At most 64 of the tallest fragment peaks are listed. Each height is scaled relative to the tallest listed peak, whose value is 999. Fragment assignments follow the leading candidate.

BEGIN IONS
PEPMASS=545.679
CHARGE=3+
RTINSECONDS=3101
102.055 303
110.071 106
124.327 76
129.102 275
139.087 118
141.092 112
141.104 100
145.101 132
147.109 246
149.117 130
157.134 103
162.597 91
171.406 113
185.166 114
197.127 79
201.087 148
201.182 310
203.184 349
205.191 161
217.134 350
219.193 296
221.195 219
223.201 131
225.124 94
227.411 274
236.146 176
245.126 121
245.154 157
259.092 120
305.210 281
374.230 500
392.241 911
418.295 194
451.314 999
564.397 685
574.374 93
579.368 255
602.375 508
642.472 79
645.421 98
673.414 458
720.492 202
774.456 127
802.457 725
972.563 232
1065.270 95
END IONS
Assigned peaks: 451.314 (y1), 564.397 (y2), 720.492 (y4), 392.241 (b1), 602.375 (b3), 673.414 (b4), 802.457 (b5), 972.563 (b7), 574.374 (a3), 645.421 (a4), 774.456 (a5), 201.087 (internal AE), 102.055 (immonium E), 305.210 (cleaved tag)
Matches:
#1 (itraq8)-SPLAELGVLK(itraq8) (0.99)
Calculated monoisotopic mass: 1634.0228 Da
Explained intensity: 50%
Cleavages seen: 8 of 9
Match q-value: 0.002
Protein match: DNA excision repair protein ERCC-6-like (ERCC6L, A0A452E1Z0)
Measured neutral mass: 1634.015 Da
Residues the ladder does not order: P2-L3

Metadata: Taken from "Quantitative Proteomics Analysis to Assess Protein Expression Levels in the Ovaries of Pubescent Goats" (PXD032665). Sample source (organism): Capra hircus. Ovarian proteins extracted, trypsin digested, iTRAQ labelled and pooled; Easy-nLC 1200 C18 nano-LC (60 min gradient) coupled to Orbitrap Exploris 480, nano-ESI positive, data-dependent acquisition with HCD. Recorded for this sample: strain: Anhui white goat; material: ovary; itraq mix: prepubertal and pubertal ovaries. The peptides come from proteins digested with trypsin.